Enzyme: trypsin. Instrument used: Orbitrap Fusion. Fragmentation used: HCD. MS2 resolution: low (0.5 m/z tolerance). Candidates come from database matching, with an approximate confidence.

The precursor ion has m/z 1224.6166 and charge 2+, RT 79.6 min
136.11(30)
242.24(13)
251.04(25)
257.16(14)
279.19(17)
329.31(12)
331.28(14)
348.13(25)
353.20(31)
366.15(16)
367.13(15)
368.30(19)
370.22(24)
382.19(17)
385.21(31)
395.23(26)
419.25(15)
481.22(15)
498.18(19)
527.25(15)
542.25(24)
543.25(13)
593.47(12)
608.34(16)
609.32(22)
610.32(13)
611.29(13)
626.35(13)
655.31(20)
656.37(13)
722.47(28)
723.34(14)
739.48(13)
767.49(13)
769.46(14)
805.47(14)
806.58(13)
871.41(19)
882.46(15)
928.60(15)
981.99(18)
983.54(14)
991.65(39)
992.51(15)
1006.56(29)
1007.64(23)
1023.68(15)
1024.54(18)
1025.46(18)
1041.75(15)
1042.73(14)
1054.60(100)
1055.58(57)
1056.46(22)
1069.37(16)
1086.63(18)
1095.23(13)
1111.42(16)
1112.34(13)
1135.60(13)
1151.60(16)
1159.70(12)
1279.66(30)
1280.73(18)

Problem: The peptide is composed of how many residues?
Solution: Length: 21 residues.

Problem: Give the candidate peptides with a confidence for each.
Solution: QLQQQLSNTQPQPSTNIFGRY (99%)

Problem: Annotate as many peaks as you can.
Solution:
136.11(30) imm(Y)
242.24(13) b(2)
251.04(25) ?
257.16(14) ?
279.19(17) ?
329.31(12) ?
331.28(14) ?
348.13(25) ?
353.20(31) b(3)-17
366.15(16) ?
367.13(15) ?
368.30(19) ?
370.22(24) b(3)
382.19(17) ?
385.21(31) ?
395.23(26) y(3)
419.25(15) ?
481.22(15) b(4)-17
498.18(19) b(4)
527.25(15) ?
542.25(24) y(4)
543.25(13) ?
593.47(12) ?
608.34(16) b(5)-18
609.32(22) b(5)-17
610.32(13) ?
611.29(13) ?
626.35(13) b(5)
655.31(20) y(5)
656.37(13) ?
722.47(28) b(6)-17
723.34(14) b(6)-17 M+1
739.48(13) b(6)
767.49(13) ?
769.46(14) y(6)
805.47(14) ?
806.58(13) ?
871.41(19) ?
882.46(15) ?
928.60(15) ?
981.99(18) ?
983.54(14) ?
991.65(39) ?
992.51(15) ?
1006.56(29) ?
1007.64(23) ?
1023.68(15) ?
1024.54(18) b(9)-17
1025.46(18) ?
1041.75(15) ?
1042.73(14) ?
1054.60(100) y(9)
1055.58(57) y(9) M+1
1056.46(22) ?
1069.37(16) ?
1086.63(18) ?
1095.23(13) ?
1111.42(16) ?
1112.34(13) ?
1135.60(13) ?
1151.60(16) b(10)-18
1159.70(12) ?
1279.66(30) y(11)
1280.73(18) y(11) M+1